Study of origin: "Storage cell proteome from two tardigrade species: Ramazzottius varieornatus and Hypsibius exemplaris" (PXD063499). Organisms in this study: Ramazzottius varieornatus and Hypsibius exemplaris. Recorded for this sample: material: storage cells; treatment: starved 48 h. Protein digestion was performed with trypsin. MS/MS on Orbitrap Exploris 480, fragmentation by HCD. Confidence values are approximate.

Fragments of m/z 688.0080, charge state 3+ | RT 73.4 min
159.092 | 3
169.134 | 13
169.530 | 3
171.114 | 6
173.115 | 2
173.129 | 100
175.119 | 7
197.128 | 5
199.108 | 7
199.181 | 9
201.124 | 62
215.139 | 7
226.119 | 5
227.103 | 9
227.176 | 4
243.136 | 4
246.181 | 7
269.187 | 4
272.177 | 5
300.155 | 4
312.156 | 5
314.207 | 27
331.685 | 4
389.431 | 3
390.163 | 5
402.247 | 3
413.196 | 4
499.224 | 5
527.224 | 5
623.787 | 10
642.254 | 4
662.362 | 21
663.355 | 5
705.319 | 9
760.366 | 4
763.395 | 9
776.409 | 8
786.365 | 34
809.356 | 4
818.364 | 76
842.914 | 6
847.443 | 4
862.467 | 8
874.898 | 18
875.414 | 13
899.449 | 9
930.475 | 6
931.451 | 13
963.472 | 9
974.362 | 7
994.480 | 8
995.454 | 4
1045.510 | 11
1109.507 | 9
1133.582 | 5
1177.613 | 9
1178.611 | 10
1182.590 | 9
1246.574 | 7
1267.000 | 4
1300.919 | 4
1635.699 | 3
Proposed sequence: TVLLPEYHDM(+15.99)ANPYQVR
Match confidence: 99%
Also possible: nothing close
Modified residues: oxidation on M10 | Monoisotopic mass: 2060.9990 Da | Mass error: +1.6 ppm | Matched intensity: 69% | Bonds covered: 12 of 16 | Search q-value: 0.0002 | Taxon: Ramazzottius varieornatus | Observed mass: 2061.002 Da | Residues the ladder does not order: T1-V2, P5-E6, P13-Y14, Q15-V16
Matched peaks: 173.129 [a2] | 175.119 [y1] | 199.108 [PE-CO internal] | 199.181 [LL-CO internal] | 201.124 [b2] | 227.103 [PE internal] | 227.176 [LL internal] | 314.207 [b3] | 331.685 [y5²⁺] | 402.247 [y3] | 527.224 [PEYH internal] | 623.787 [y10²⁺] | 642.254 [PEYHD internal] | 662.362 [y5] | 705.319 [y11²⁺] | 776.409 [y6] | 786.365 [y13-CH4SO²⁺] | 809.356 [y13-H2O²⁺] | 818.364 [y13²⁺] | 847.443 [y7] | 899.449 [y15-CH4SO²⁺] | 930.475 [y8-CH4SO] | 931.451 [y15²⁺] | 994.480 [y8] | 1045.510 [y9-CH4SO] | 1109.507 [y9] | 1246.574 [y10]